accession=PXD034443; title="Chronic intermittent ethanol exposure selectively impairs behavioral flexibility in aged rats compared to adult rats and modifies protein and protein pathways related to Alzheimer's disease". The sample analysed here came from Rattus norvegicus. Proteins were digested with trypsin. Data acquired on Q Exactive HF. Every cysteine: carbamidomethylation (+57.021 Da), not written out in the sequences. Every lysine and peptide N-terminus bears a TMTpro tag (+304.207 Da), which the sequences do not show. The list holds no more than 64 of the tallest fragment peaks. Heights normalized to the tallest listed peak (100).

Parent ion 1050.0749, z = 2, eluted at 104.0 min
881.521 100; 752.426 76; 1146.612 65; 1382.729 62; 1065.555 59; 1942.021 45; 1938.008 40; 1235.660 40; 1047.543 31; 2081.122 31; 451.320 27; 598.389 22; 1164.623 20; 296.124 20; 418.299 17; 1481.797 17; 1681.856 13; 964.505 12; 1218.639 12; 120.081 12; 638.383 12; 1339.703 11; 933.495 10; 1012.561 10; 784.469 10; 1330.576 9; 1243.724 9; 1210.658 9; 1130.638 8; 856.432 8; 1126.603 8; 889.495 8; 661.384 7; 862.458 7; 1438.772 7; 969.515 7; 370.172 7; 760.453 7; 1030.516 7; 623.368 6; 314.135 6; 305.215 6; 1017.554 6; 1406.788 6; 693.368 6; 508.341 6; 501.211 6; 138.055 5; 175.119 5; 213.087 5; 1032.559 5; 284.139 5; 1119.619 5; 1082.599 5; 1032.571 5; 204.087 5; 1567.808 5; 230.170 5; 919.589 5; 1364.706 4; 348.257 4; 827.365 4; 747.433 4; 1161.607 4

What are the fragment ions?
y1 175.119
y5 693.368
y6 856.432
y7 969.515
y8 1082.599
y9 1210.658
y10 1339.703
y11 1438.772
y12 1567.808
y13 1681.856
b1 418.299
b3 661.384
b4 760.453
b5 889.495
b6 1017.554
b7 1130.638
b8 1243.724
b9 1406.788
tag ion 305.215

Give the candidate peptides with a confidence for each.
LNEVEQLLYYLQNR
Confidence: very high
Other candidates: none in contention

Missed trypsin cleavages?
No missed sites.